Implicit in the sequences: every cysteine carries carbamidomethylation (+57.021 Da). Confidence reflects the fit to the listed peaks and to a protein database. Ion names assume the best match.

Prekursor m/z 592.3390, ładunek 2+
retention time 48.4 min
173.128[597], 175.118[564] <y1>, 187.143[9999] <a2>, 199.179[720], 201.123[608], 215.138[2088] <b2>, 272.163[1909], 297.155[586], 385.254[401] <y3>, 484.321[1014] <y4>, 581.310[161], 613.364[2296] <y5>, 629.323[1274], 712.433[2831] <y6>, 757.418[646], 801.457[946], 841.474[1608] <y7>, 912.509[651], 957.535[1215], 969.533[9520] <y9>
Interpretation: TLGAEVEVLPR, probability 99%
Modifications: none; Chemical formula: C52H90N14O17; Precursor error: +2.2 ppm; Intensity explained: 76%; Bonds covered: 7 of 10

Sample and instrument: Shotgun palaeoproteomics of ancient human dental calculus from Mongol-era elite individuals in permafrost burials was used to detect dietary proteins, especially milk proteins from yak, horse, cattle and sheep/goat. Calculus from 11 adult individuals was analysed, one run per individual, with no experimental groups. Recorded for this sample: organism: Homo sapiens; material: dental calculus (archaeological); extract: SP3 protein extraction, trypsin digest. For digestion, trypsin was used.